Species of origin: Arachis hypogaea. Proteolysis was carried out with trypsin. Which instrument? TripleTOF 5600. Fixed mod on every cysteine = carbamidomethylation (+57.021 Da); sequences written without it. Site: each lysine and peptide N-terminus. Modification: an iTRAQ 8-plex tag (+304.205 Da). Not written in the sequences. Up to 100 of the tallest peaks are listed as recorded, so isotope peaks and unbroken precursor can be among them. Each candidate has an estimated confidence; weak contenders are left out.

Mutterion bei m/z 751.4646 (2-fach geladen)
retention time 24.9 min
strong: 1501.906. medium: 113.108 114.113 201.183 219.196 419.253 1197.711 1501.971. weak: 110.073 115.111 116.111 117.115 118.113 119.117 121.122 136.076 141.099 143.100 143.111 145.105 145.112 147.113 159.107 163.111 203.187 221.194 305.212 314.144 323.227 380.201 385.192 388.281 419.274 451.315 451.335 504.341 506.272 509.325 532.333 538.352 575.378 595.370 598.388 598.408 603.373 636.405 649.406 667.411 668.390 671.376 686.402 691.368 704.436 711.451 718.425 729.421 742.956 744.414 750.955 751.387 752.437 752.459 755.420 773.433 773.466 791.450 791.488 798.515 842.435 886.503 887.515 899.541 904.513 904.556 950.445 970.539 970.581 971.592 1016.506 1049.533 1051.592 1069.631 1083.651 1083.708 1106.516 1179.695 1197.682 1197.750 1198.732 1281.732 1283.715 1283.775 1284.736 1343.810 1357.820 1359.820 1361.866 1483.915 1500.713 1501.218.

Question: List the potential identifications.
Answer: NLATSLFK (secure)

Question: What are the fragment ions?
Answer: precursor at 1501.91, reporter at 114.11, b1 at 419.25, reporter at 113.11, reporter at 119.12, reporter at 121.12, y1 at 451.32, b2 at 532.33, reporter at 117.12, y6 at 970.58, cleaved tag at 305.21, reporter at 118.11, b3 at 603.37, b7 at 1051.59, reporter at 115.11, reporter at 116.11, y2 at 598.39, b4 at 704.44, a2 at 504.34, b6 at 904.56, y7 at 1083.65, b5-H2O at 773.43, b5 at 791.45, y5 at 899.54, b4-H2O at 686.40, precursor-NH3++ at 742.96, b6-NH3 at 887.52, y4 at 798.52, y6 isotope at 971.59, a3 at 575.38

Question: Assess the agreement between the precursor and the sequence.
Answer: Calc. m/z 751.4635, error +1.4 ppm.

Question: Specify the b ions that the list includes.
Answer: b1, b2, b3, b4, b5, b6 and b7.